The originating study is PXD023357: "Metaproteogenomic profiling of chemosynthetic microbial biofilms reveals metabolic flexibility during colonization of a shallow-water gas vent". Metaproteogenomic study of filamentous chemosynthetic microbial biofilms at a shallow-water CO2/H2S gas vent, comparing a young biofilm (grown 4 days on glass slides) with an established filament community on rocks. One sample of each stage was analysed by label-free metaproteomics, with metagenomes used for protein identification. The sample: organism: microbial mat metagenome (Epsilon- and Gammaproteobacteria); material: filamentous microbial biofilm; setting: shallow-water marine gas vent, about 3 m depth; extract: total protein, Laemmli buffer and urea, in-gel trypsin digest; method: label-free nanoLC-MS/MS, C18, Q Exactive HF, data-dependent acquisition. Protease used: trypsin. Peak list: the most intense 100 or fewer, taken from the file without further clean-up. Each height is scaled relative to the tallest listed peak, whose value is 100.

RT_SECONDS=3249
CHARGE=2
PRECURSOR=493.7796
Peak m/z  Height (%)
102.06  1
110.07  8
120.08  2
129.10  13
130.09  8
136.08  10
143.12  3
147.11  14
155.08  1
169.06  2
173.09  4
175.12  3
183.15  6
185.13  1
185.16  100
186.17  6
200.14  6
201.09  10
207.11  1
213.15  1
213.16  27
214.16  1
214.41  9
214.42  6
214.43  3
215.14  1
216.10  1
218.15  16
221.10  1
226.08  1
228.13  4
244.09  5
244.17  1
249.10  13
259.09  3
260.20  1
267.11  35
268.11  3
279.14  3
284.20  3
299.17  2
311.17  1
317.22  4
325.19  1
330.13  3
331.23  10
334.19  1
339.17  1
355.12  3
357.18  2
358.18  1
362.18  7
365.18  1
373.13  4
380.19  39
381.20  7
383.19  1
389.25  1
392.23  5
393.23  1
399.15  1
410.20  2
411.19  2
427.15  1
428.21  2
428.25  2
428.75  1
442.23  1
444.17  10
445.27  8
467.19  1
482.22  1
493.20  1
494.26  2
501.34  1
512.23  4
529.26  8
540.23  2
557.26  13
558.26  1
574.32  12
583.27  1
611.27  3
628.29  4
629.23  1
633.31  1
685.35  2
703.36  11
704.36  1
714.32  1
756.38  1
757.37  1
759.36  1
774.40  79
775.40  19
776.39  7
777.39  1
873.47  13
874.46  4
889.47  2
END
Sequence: LVAEENLAK
Chance of being right: 0.99
Runners-up: none
Formula: C43H75N11O15
Calculated mass: 985.5444 Da
Mass error: +0.2 ppm
Intensity explained: 62%
Bonds covered: 8 of 8
Annotated peaks: a2 = 185.16, y7 = 774.40, b2 = 213.16, y7 13C = 775.40, y2 = 218.15, y1 = 147.11, y1-H2O = 129.10, y8 = 873.47, y5 = 574.32, y6 = 703.36, internal-AE = 201.09, internal-AEEN = 444.17, y3 = 331.23, y1-NH3 = 130.09, y4 = 445.27, a2 13C = 186.17, y2-H2O = 200.14, internal-EN = 244.09, y8 13C = 874.46, internal-AE-CO = 173.09, internal-EEN = 373.13, internal-NL = 228.13, internal-AEE = 330.13, internal-EEN-H2O = 355.12, b3 = 284.20, internal-EE = 259.09, y4-NH3 = 428.25, internal-ENLA = 428.21, internal-NLA = 299.17, internal-ENL = 357.18, y6-H2O = 685.35, y7-NH3 = 757.37, internal-ENL-H2O = 339.17, b2 13C = 214.16, internal-LA = 185.13, y6 13C = 704.36, internal-EN-CO = 216.10, immonium E = 102.06, y7-H2O = 756.38, internal-EN-H2O = 226.08